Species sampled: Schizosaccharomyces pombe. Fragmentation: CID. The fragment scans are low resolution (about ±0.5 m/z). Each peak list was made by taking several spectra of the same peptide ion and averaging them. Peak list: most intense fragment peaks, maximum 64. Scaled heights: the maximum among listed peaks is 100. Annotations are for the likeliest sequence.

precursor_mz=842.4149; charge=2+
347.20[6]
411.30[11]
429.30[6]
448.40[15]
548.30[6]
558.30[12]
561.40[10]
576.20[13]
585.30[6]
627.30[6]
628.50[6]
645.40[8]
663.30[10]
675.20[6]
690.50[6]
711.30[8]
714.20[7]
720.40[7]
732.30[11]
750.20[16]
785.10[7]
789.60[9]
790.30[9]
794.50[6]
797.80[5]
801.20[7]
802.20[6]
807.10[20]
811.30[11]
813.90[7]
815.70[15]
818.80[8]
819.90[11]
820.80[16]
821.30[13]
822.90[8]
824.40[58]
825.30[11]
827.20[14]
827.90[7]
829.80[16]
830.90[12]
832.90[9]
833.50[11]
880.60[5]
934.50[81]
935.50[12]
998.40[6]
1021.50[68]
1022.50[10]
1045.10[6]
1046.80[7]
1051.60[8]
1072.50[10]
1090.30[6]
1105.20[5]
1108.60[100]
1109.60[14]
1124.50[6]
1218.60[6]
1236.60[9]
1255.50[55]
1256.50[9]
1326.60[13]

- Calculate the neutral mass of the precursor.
  1682.815 Da; that is (m/z − 1.00728) times 2.

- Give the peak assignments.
  1108.60 y10 | 934.50 y8 | 1021.50 y9 | 1255.50 y11 | 750.20 b7 | 448.40 y4 | 1109.60 y10 iso1 | 576.20 b5 | 1326.60 y12 | 558.30 b5-H2O | 935.50 y8 iso1 | 833.50 p-H2O++ | 411.30 b4-H2O | 732.30 b7-H2O | 663.30 b6 | 561.40 y5 | 1022.50 y9 iso1 | 1256.50 y11 iso1 | 1236.60 b11 | 645.40 b6-H2O | 720.40 y13++ | 429.30 b4 | 347.20 y3 | 1218.60 b11-H2O | 548.30 a5 | 690.50 y6

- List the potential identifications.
  EDLAFSSPFEITATR, high, 99%

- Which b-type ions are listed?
  b4, b5, b6, b7 and b11.

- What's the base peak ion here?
  That peak, m/z 1108.60, is y10: the last 10 residues (SSPFEITATR), charge 1+.

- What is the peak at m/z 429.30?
  You are looking at b4 at m/z 429.30, which corresponds to the first 4 residues (EDLA), charge 1+.